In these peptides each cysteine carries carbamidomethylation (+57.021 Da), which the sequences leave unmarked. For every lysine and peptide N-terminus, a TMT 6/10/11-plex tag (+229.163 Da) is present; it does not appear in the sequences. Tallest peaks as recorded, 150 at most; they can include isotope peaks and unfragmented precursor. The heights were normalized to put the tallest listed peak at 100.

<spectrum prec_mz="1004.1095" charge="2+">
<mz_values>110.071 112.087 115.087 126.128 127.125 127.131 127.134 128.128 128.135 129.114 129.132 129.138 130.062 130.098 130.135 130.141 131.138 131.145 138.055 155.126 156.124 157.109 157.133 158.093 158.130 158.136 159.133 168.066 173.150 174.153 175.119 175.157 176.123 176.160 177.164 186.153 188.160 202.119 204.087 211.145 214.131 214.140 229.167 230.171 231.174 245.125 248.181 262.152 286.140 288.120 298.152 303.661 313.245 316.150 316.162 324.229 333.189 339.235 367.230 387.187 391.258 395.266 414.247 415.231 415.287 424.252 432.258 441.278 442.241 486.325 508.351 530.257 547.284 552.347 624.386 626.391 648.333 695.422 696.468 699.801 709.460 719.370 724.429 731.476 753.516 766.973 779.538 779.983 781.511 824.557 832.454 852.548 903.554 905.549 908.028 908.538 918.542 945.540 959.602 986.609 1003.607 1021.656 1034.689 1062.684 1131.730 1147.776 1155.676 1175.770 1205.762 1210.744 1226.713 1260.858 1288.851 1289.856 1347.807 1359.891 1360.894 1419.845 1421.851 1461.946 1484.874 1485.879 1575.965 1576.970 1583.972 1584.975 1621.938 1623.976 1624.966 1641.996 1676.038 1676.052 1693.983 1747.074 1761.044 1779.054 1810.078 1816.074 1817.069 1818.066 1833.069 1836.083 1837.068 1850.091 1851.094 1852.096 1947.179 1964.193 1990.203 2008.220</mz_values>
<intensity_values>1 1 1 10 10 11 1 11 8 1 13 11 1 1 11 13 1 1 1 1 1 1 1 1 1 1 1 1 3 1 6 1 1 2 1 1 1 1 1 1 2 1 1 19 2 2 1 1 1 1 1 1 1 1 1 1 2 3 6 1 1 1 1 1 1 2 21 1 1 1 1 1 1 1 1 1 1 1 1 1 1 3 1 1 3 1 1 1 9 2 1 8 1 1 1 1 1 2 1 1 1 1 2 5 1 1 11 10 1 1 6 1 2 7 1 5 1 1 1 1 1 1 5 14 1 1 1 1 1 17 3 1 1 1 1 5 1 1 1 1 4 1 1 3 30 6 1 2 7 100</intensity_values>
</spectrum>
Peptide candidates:
1. HGKAPILIATDVASR (high)
PTMs: only the fixed ones; Molecular formula: C84[13C]8H157N23[15N]2O24; Calculated mass: 2006.2042 Da; Precursor mass error: +0.1 ppm; Cleavages seen: 13 of 14; Protein: Probable ATP-dependent RNA helicase DDX5 (DDX5, P17844); Position in protein: 389-403; Observed mass: 2006.204 Da
Identified fragments: [(175.119, "y1"), (262.152, "y2"), (333.189, "y3"), (432.258, "y4"), (547.284, "y5"), (648.333, "y6"), (719.370, "y7"), (832.454, "y8"), (945.540, "y9"), (1155.676, "y11"), (1226.713, "y12"), (1583.972, "y13"), (367.230, "b1"), (424.252, "b2"), (781.511, "b3"), (852.548, "b4"), (1062.684, "b6"), (1175.770, "b7"), (1288.851, "b8"), (1359.891, "b9"), (1575.965, "b11"), (157.109, "y1-H2O"), (158.093, "y1-NH3"), (245.125, "y2-NH3"), (316.162, "y3-NH3"), (414.247, "y4-H2O"), (415.231, "y4-NH3"), (530.257, "y5-NH3"), (1623.976, "y14-NH3"), (1816.074, "b14-NH3"), (908.538, "b14-NH3 2+"), (339.235, "a1"), (753.516, "a3"), (824.557, "a4"), (1034.689, "a6"), (1147.776, "a7"), (1260.858, "a8"), (286.140, "int DVA"), (288.120, "int ATD"), (316.150, "int TDV"), (324.229, "int PIL"), (387.187, "int ATDV"), (395.266, "int APIL"), (486.325, "int GKA"), (508.351, "int PILIA"), (110.071, "immonium H"), (112.087, "immonium R-NH3"), (129.114, "immonium R"), (230.171, "tag ion"), (126.128, "reporter ion"), (127.125, "reporter ion"), (127.131, "reporter ion"), (127.134, "reporter ion"), (128.128, "reporter ion"), (128.135, "reporter ion"), (129.132, "reporter ion"), (129.138, "reporter ion"), (130.135, "reporter ion"), (130.141, "reporter ion"), (131.138, "reporter ion"), (131.145, "reporter ion"), (176.123, "y1 13C"), (231.174, "tag ion 13C"), (1360.894, "b9 13C"), (1584.975, "y13 13C")]

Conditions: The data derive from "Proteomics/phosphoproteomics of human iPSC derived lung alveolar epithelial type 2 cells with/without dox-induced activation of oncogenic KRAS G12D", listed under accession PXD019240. The sample under study is from Homo sapiens. The protease here was trypsin. Which instrument? Q Exactive HF-X. Peaks come from MaxQuant's processed lists, in which most multiply charged fragments are given as 1+.